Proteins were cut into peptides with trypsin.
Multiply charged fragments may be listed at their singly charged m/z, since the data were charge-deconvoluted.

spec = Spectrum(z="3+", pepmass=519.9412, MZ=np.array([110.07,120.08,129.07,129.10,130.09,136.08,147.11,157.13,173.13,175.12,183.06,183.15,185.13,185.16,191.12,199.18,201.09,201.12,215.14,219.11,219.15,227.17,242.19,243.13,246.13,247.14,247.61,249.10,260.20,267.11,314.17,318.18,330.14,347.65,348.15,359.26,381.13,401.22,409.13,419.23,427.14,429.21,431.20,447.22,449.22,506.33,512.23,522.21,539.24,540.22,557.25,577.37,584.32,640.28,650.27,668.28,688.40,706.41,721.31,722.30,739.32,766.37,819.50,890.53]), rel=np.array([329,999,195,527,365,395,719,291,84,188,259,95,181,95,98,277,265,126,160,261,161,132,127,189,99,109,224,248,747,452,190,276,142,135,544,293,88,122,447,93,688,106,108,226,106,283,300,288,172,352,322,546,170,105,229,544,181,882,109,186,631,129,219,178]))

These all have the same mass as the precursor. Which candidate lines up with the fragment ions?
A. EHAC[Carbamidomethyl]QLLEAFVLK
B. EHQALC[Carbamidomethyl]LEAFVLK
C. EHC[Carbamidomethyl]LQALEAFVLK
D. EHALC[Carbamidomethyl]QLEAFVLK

Answer C: EHC[Carbamidomethyl]LQALEAFVLK.

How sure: 0.99
What each peak is: immonium F (120.08); y6 (706.41); y2 (260.20); y1 (147.11); b3 (427.14); b6 (739.32); y5 (577.37); EAF internal (348.15); b5 (668.28); y1-H2O (129.10); b2 (267.11); b3-H2O (409.13); y1-NH3 (130.09); b4 (540.22); immonium H (110.07); a4 (512.23); y3 (359.26); AL-CO internal (157.13); b4-H2O (522.21); y4 (506.33); AFV internal (318.18); EA internal (201.09); AF internal (219.11); b2-H2O (249.10); b5-H2O (650.27); EAFV internal (447.22); y7 (819.50); ALE internal (314.17); LE internal (243.13); b6-NH3 (722.30); y6-H2O (688.40); AL internal (185.13); y8 (890.53); HC[Carbamidomethyl]LQ internal (539.24); FV-CO internal (219.15); LE-CO internal (215.14); EAF-H2O internal (330.14); y2-H2O (242.19); FV internal (247.14); b6-H2O (721.31); a5 (640.28); AF-CO internal (191.12)